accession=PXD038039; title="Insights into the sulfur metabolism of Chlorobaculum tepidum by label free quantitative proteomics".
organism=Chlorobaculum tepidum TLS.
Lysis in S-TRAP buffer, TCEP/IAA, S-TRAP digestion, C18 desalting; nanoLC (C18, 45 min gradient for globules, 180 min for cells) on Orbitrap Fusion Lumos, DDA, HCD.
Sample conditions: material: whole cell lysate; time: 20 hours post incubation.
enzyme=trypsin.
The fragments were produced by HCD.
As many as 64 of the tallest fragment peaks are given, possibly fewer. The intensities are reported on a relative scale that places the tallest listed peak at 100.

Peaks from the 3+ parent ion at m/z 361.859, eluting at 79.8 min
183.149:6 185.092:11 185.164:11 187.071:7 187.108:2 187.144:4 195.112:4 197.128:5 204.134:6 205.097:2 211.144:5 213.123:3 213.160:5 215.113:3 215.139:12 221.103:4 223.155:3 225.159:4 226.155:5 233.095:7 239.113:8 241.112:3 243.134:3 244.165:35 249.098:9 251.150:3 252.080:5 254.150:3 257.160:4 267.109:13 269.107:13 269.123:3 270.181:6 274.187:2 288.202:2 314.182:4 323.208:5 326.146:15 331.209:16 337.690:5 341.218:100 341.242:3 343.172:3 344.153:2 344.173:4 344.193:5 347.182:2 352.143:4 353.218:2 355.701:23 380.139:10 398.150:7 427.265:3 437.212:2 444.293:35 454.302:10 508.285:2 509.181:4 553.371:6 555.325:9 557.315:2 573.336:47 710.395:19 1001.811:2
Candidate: LEMHELGVR
How sure: 0.99
Next best: none found
Elemental formula: C46H78N14O14S
Calculated monoisotopic mass: 1082.5543 Da
Explained intensity: 36%
Backbone bonds with an ion: 6 of 8
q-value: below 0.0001
Protein's organism: Chlorobaculum tepidum
Neutral mass: 1082.555 Da
Order not shown by the fragments: L1-E2, V8-R9
Peak identities:
215.139	a2
243.134	b2
257.160	y2-NH3
270.181	int LGV
274.187	y2
314.182	y3-NH3
331.209	y3
355.701	y6++
380.139	int EMH-H2O
398.150	int EMH
427.265	y4-NH3
437.212	int HELG
444.293	y4
555.325	y5-H2O
573.336	y5
710.395	y6